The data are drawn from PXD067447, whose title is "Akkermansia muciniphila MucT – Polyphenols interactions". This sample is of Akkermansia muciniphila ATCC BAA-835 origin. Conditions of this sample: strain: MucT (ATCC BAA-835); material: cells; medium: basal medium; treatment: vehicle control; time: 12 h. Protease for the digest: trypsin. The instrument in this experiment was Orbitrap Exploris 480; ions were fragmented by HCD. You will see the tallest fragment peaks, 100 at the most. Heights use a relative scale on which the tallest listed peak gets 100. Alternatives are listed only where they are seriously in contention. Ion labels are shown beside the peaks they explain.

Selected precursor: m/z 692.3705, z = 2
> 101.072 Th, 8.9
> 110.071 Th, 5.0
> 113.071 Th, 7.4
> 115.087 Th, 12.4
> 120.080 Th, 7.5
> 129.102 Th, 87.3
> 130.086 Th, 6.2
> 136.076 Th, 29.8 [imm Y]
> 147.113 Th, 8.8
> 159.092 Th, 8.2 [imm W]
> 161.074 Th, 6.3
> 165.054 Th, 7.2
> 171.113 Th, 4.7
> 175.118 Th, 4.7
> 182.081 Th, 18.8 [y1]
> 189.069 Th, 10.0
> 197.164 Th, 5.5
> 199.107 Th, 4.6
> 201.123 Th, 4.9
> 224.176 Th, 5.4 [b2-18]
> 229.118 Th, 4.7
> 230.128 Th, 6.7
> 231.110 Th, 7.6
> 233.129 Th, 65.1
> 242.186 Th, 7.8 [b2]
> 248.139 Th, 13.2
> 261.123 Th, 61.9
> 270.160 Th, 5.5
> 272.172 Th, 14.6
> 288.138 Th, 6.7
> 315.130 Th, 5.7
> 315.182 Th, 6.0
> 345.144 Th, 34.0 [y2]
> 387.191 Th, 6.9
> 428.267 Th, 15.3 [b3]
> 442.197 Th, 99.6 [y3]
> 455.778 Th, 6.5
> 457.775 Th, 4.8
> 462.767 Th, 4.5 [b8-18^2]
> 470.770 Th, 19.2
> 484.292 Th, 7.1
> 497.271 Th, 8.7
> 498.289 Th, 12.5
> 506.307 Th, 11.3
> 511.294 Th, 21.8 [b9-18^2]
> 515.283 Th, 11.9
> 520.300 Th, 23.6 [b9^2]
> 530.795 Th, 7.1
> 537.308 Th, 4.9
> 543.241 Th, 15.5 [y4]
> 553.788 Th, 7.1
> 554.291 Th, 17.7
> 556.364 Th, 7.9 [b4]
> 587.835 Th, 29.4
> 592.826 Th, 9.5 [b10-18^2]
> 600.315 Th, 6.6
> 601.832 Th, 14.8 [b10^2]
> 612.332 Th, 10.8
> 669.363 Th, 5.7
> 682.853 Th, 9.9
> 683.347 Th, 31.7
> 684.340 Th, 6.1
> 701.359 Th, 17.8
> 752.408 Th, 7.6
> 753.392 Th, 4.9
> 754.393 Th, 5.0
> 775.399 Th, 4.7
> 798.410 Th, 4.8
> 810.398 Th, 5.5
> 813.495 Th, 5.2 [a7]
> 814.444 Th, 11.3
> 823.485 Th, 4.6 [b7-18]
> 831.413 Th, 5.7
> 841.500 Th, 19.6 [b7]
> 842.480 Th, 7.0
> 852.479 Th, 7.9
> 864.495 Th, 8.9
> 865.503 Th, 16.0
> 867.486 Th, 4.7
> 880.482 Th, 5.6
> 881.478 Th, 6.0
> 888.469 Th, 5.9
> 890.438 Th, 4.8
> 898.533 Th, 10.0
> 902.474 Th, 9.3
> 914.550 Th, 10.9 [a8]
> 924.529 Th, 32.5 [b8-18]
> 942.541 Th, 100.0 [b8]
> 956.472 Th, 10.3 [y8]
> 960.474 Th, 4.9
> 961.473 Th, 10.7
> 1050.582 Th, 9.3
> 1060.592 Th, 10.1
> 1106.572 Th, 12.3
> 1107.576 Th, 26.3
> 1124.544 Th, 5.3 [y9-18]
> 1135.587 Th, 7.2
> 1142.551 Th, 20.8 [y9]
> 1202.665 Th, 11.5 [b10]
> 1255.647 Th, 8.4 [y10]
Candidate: KLWKDGLTPYY
Reliability: very strong, 99%
Could also be: none found
Modifications: none
Molecular formula: C68H98N14O17
Precursor mass error: +2.2 ppm
Matched intensity: 39%
Backbone bonds with an ion: 8 of 10
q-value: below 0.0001
Protein match: Phosphoribosylformylglycinamidine synthase subunit PurL (purL, B2UP02)
Residues: 790-800
Precursor neutral mass: 1382.726 Da